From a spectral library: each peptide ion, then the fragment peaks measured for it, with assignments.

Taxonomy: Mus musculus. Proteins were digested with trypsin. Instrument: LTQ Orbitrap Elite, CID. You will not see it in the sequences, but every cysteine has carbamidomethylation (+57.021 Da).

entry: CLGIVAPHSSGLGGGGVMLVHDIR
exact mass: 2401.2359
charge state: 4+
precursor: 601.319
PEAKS
173.451|33
246.128|211 (a_2)
274.123|137 (b_2)
288.204|229 (y_2)
331.144|123 (b_3)
416.234|78 (a_4)
444.228|125 (b_4)
489.242|45
540.291|52 (y_4)
543.298|54 (b_5)
564.632|32 (y_17+++)
566.040|31
566.284|41
570.790|35
578.787|37
590.970|41
592.314|52
592.567|43
592.816|89
593.059|33
605.824|30 (y_12++)
620.658|140 (y_19+++)
639.356|54 (y_5)
647.677|35
648.346|33
653.680|509 (y_20+++)
691.376|116 (y_21+++)
699.686|81
704.378|54
705.689|174 (b_22+++)
710.383|999 (y_22+++)
726.377|86
734.389|39 (y_15++)
751.370|54
760.383|31 (b_17++)
777.908|67 (y_16++)
836.419|52
883.486|33 (y_7)
894.968|42 (y_18++)
921.473|78 (y_19-H2O++)
//
Confidence in the match: 0.99